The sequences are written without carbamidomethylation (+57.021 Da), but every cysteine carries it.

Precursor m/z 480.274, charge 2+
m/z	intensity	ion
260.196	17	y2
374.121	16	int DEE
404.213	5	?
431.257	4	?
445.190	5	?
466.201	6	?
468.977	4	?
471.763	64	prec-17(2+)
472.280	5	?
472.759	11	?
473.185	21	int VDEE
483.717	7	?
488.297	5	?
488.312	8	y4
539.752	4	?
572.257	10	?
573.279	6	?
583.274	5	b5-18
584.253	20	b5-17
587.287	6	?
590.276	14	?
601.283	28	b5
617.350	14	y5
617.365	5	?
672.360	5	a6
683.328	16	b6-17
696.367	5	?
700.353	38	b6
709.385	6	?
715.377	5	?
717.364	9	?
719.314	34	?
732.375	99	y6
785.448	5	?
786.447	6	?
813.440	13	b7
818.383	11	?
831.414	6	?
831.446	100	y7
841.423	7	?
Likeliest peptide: KVDEEVLK [99%]
Monoisotopic mass: 958.5335 Da | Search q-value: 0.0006 | Taxon: Candidatus Lokiarchaeum | Observed mass: 958.533 Da

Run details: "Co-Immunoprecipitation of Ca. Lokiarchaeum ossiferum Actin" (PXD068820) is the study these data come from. Species sampled: Candidatus Lokiarchaeum ossiferum. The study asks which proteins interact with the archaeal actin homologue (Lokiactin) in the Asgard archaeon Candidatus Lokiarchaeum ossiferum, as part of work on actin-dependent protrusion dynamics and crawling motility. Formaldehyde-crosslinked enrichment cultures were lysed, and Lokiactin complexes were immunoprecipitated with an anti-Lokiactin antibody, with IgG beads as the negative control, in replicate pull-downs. Recorded for this sample: material: formaldehyde-crosslinked cell lysate; treatment: IgG beads (control); extract: immunoprecipitation, on-bead digest. Proteins were subjected to digestion with trypsin. The instrument was timsTOF HT.